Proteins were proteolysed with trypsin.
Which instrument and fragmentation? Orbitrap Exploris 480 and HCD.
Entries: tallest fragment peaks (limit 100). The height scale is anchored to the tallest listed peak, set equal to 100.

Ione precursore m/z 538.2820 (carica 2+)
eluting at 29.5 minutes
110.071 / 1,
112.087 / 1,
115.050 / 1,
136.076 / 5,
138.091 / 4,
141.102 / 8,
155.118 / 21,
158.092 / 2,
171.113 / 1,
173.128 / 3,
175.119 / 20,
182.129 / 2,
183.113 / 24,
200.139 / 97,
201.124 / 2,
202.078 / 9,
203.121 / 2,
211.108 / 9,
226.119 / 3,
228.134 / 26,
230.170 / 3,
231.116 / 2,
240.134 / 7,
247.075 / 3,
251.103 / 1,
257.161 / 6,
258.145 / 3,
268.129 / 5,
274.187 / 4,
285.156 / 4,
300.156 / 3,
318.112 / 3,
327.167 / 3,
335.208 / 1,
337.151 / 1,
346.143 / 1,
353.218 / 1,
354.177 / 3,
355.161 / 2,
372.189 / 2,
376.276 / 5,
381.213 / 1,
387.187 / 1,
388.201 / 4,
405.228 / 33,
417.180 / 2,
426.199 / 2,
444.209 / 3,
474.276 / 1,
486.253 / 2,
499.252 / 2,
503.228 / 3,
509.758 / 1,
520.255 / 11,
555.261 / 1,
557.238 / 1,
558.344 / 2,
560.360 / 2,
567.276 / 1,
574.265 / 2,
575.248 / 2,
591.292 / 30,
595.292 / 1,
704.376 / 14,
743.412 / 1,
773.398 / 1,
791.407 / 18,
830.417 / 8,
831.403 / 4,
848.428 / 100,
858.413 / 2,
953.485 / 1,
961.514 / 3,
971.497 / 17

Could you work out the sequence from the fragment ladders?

The neutral mass calculated from the precursor m/z 538.2820 and charge 2+ is 1074.549 Da.

Reading from the C-terminal end, the y series starts at water plus a proton (19.018):
y1 175.119: +156.101 = R
y2 274.187: +99.068 = V
y3 405.228: +131.041 = M
y4 520.255: +115.027 = D
y5 591.292: +71.037 = A
y6 704.376: +113.084 = L/I
y7 791.407: +87.031 = S
y8 848.428: +57.021 = G
y9 961.514: +113.086 = L/I
Remaining mass between the last y ion and MH+: 114.04 = N

b ions: N-terminus first, starting mass one proton (1.007):
b2 228.134: +227.127 = possibly A + R, or L/I + N, or Q + V
b3 285.156: +57.022 = G
b4 372.189: +87.033 = S

Calculated mass 1074.549 Da; matched peptide NLGSIADMVR. Telling L from I takes more than these masses.

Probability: 0.99
Interpreted peaks: 175.12: y1; 274.19: y2; 405.23: y3; 520.26: y4; 591.29: y5; 704.38: y6; 791.41: y7; 848.43: y8; 961.51: y9; 228.13: b2; 285.16: b3; 372.19: b4; 158.09: y1-NH3; 388.20: y3-NH3; 503.23: y4-NH3; 574.27: y5-NH3; 773.40: y7-H2O; 830.42: y8-H2O; 831.40: y8-NH3; 211.11: b2-NH3; 268.13: b3-NH3; 354.18: b4-H2O; 355.16: b4-NH3; 200.14: a2; 257.16: a3; 171.11: internal LG; 173.13: internal SI-CO; 183.11: internal SI-H2O; 201.12: internal SI; 203.12: internal MV-CO; 231.12: internal MV; 240.13: internal LGS-H2O; 247.08: internal DM; 258.15: internal LGS; 300.16: internal IAD; 318.11: internal ADM; 346.14: internal DMV; 387.19: internal SIAD; 417.18: internal ADMV; 112.09: Imm-R-NH3